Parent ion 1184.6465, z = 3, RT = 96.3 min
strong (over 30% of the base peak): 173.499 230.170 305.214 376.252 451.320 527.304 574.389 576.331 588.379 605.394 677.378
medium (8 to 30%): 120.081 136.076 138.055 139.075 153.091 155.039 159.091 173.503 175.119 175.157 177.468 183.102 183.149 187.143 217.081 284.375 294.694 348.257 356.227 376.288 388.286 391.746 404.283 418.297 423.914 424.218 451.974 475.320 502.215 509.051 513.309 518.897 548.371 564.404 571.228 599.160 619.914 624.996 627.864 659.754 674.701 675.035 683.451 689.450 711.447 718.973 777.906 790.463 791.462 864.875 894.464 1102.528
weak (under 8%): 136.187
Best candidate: [+304.2071]-AVVHAVDGLSENGIQPLSSSEVDELIHK[+304.2071]
Match confidence: 90%
Formula: C143[13C]14H257N37[15N]4O51
Bonds covered: 8 of 27
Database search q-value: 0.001
Measured neutral mass: 3550.918 Da
Order taken from the database: V6-G8, L9-I26
Marked peaks: 451.320 is y1+; 588.379 is y2+; 294.694 is y2++; 376.252 is b1+; 475.320 is b2+; 574.389 is b3+; 711.447 is b4+; 356.227 is b4++; 391.746 is b5++; 527.304 is b8++; 683.451 is y3-H2O+; 348.257 is a1+; 305.214 is intact tag

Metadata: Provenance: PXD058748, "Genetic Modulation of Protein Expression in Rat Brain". Origin (species): Rattus norvegicus. The sample: material: whole brain. Cleavage enzyme: trypsin. The instrument in this experiment was Orbitrap Fusion; ions were fragmented by HCD.